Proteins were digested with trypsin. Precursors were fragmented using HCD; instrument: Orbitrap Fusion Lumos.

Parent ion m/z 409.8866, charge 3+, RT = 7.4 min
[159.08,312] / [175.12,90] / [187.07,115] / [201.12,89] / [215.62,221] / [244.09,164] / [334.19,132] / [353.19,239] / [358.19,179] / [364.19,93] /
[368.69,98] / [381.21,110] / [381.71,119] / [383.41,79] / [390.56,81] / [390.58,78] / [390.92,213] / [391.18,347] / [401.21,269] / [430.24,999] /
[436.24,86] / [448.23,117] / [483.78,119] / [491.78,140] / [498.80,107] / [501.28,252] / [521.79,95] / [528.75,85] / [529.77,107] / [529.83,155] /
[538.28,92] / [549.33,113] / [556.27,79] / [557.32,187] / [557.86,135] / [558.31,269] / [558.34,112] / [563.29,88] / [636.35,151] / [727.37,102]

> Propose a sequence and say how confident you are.
1. DAGLK(gg)QAPASR (prob. 0.99)

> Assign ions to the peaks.
175.12  y1
430.24  y4
215.62  y4(2+)
501.28  y5
436.24  y7(2+)
187.07  b2
244.09  b3
727.37  b6
364.19  b6(2+)
448.23  b8(2+)
483.78  y8-H2O(2+)
159.08  a2